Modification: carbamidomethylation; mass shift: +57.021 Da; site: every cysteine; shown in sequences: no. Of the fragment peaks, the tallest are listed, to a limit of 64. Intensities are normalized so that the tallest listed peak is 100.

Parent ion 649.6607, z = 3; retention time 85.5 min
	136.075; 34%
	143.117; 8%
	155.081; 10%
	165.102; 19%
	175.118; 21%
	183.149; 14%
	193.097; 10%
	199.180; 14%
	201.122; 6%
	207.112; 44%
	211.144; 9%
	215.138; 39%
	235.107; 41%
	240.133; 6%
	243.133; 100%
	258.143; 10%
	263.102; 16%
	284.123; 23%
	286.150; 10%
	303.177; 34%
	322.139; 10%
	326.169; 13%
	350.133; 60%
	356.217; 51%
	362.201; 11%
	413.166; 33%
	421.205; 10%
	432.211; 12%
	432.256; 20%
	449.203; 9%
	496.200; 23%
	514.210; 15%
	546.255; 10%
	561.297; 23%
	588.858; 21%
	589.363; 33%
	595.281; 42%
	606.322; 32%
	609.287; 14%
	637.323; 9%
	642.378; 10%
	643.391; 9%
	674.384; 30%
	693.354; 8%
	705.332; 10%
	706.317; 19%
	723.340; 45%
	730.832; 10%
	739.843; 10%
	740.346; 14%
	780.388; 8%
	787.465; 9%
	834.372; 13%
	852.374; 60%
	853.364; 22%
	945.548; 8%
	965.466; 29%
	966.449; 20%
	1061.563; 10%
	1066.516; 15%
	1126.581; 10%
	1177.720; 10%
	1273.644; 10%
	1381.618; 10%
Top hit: LEIIPGEETLEQYEQR
Confidence: 0.99
Modifications: none | Calculated mass: 1945.9633 Da | Mass error: -1.5 ppm | Share of listed intensity explained: 51% | Backbone bonds with an ion: 11 of 15 | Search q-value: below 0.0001 | Source protein: Phosphoribosylglycinamide formyltransferase (ADE8, P04161) | Organism: Saccharomyces cerevisiae | Observed mass: 1945.960 Da | Residues the ladder does not order: L1-E2, G6-E8, Y13-E14
Fragment assignments: 243.133 [b2], 852.374 [y6], 356.217 [b3], 723.340 [y5], 595.281 [y4], 215.138 [a2], 136.075 [imm(Y)], 303.177 [y2], 413.166 [internal-PGEE], 965.466 [y7], 284.123 [internal-PGE], 175.118 [y1], 706.317 [y5-NH3], 1066.516 [y8], 514.210 [internal-PGEET], 183.149 [internal-IP-CO], 740.346 [y12++ iso1], 834.372 [y6-H2O], 739.843 [y12++], 286.150 [y2-NH3], 730.832 [y12-H2O++], 1381.618 [y11], 155.081 [internal-PG], 705.332 [y5-H2O], 211.144 [internal-IP]

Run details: Organism of origin: Saccharomyces cerevisiae. Recorded for this sample: strain: S288c (ATCC 204508); material: tryptic digest of whole cells with spiked-in protein digests; spike-in mixture: sample 1. Protease for the digest: trypsin. Fragmentation by HCD; spectra measured on Q Exactive.